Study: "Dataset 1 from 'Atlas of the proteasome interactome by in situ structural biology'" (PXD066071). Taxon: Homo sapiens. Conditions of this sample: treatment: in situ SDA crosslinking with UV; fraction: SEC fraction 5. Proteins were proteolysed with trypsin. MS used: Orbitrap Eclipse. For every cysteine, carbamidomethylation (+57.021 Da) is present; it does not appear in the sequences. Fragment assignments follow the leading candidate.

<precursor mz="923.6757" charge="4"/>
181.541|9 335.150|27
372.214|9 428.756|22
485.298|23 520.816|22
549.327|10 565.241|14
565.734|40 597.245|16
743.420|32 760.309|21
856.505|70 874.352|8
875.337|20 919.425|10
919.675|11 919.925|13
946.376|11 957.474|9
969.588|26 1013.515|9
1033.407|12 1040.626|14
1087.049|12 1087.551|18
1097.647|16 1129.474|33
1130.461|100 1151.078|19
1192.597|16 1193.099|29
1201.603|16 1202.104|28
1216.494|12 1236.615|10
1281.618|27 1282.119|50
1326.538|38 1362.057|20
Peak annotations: y(2) +CR at 335.150; y(4) +FD at 597.245; y(5) +Y at 760.309; y(6) +N[+0.9840] at 875.337; y(7) +A at 946.376; y(8) +S at 1033.407; y(9) +P at 1130.461; y(9)^2 at 565.734; y(20)^2 at 1216.494; y(22)^2 +GY at 1326.538; y(23)^2 +A at 1362.057; b(7) at 743.420; b(7)^2 at 372.214; b(8) +L at 856.505; b(8)^2 at 428.756; b(9) +I at 969.588; b(9)^2 at 485.298; b(10) +A at 1040.626; b(10)^2 at 520.816; b(11) +G at 1097.647; b(11)^2 at 549.327; b(19)^2 at 1013.515; b(20)^2 +F at 1087.049; b(21)^2 +Q at 1151.078; b(22)^2 +T at 1201.603; b(23)^2 +C at 1281.618; b(22)-18^2 at 1192.597; b(22)-17^2 at 1193.099; precursor-17^4 at 919.425; precursor-17^4 isotope at 919.675; precursor-17^4 2nd isotope at 919.925; b(20)^2 isotope at 1087.551; b(22)^2 isotope at 1202.104; b(23)^2 isotope at 1282.119
Peptide candidates:
  RPYGVGLLIAGYDDMGPHIFQTCPSAN[+0.9840]YFDCR	high, 95%
Elemental formula: C164H239N43O49S3
Theoretical neutral mass: 3690.6694 Da
Bond coverage: 17 of 31
Protein: Proteasome subunit alpha type-1 (PSMA1, P25786)
Taxon: Homo sapiens